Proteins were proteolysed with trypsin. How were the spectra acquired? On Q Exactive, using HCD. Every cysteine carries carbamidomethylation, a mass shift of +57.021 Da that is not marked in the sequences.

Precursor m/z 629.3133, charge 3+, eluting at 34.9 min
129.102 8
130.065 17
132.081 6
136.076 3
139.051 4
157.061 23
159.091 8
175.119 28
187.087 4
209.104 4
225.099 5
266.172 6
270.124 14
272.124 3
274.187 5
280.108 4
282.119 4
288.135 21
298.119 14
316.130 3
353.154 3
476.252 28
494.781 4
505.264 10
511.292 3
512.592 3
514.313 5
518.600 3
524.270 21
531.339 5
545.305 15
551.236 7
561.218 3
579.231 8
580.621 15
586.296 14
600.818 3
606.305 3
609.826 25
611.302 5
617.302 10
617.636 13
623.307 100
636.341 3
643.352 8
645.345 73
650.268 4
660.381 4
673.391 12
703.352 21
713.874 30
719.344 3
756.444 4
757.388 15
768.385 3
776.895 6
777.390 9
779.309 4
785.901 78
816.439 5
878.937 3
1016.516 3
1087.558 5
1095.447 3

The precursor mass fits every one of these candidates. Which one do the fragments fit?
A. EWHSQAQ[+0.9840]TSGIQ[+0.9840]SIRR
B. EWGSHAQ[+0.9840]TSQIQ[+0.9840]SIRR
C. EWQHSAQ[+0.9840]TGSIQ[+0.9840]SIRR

EWGSHAQ[+0.9840]TSQIQ[+0.9840]SIRR, listed as B.

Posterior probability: 99%
Peak labels:
- precursor-18^3+, 623.307
- y14^2+, 785.901
- y11^2+, 645.345
- y12^2+, 713.874
- y1, 175.119
- y10^2+, 609.826
- a2, 288.135
- y14^3+, 524.270
- y9^2+, 545.305
- y13^2+, 757.388
- y15^3+, 586.296
- b2-18, 298.119
- y13^3+, 505.264
- y14-17^2+, 777.390
- b5-18, 579.231
- y5-17, 643.352
- imm W, 159.091
- y4^2+, 266.172
- y14-18^2+, 776.895
- y4, 531.339
- internal-SH, 225.099
- y4-17, 514.313
- b7-18, 779.309
- y5, 660.381
- internal-GSH, 282.119
- b6-18, 650.268
- internal-HA, 209.104
- y8^2+, 494.781
- y6-17, 756.444
- y10-18^2+, 600.818
- b10-18, 1095.447
- y11-18^2+, 636.341
- y15^2+, 878.937
- b2, 316.130